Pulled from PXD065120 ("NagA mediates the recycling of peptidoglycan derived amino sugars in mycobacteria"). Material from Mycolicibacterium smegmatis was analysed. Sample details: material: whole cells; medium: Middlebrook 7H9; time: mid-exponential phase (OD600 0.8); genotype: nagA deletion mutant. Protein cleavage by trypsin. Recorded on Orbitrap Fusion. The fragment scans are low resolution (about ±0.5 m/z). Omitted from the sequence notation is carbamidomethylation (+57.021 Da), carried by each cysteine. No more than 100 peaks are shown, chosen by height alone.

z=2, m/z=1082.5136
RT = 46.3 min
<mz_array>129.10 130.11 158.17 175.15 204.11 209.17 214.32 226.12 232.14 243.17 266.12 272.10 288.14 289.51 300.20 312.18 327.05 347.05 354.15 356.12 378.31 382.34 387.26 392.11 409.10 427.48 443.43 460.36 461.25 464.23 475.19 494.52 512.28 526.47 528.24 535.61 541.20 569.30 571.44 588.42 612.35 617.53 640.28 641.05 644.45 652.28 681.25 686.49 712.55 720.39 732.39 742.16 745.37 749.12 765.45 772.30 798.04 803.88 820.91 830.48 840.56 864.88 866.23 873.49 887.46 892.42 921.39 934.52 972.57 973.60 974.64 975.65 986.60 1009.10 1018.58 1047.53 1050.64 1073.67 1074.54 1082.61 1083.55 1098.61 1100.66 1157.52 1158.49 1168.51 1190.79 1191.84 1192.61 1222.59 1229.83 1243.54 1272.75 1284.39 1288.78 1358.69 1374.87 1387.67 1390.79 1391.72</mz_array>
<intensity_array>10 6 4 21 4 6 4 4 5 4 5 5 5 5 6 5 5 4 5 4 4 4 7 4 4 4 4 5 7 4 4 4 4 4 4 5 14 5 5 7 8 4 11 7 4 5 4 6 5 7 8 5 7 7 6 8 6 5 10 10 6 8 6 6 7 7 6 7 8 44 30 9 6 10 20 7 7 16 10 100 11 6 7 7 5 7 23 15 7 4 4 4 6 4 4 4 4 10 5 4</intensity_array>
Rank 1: AGHGSMVHDDNAVTAIAGAVDR, probability 99%
Modifications: none; Molecular formula: C88H142N30O32S; Monoisotopic mass: 2163.0127 Da; Intensity explained: 22%; Protein match: Peptidase M20 (MSMEG_4200, A0QZZ1); Taxon: Mycolicibacterium smegmatis
Fragment matches: 175.15 y1 +R; 460.36 y4 +AVD; 772.30 y8; 873.49 y9 +T; 972.57 y10 +V; 1157.52 y12 +NA; 1272.75 y13 +D; 1387.67 y14 +D; 921.39 y18^2; 1018.58 y20^2 +HG; 129.10 b2 +AG; 266.12 b3 +H; 541.20 b6 +GSM; 640.28 b7 +V; 892.42 b9 +HD; 272.10 y2-18; 392.11 b5-18; 612.35 a7; 1073.67 precursor-18^2; 1158.49 y12 13C